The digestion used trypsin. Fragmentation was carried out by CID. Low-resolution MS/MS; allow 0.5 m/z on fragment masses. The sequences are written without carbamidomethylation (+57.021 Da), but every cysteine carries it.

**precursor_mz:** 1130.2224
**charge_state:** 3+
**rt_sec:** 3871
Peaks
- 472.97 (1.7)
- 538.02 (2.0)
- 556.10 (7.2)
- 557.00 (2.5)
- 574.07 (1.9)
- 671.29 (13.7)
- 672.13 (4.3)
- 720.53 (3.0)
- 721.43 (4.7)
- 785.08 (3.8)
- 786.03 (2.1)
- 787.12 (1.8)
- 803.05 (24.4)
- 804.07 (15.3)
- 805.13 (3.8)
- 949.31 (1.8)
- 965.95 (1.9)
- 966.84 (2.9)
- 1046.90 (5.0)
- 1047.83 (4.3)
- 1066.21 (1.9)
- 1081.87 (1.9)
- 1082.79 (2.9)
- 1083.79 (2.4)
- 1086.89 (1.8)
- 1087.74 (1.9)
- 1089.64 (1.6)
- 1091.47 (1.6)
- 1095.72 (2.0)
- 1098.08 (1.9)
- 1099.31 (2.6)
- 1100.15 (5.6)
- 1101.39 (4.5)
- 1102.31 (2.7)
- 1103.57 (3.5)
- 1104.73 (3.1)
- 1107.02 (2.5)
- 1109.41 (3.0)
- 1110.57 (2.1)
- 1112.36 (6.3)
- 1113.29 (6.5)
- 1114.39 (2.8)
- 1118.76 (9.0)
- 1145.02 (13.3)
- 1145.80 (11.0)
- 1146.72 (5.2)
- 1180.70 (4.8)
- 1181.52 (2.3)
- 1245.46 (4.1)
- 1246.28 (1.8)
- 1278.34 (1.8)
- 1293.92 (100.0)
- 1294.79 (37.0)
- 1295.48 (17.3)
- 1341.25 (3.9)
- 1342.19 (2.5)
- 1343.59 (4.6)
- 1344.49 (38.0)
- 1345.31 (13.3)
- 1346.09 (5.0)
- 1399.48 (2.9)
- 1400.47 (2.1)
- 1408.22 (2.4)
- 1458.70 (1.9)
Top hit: [+42.0106]-AEETTQTPEAPVPVEEVVVPEAEKPVAEDEK
Match probability: 90%
Modified residues: acetylation on the N-terminus
Precursor mass error: -0.1 ppm
Bond coverage: 5 of 30
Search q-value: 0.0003
Order taken from the database: A1-T5, P8-A10, P11-V19, P20-K31
Matched peaks:
* 671.29 = y12++
* 1145.02 = y21++
* 1293.92 = y24++
* 1344.49 = y25++
* 1408.22 = y26++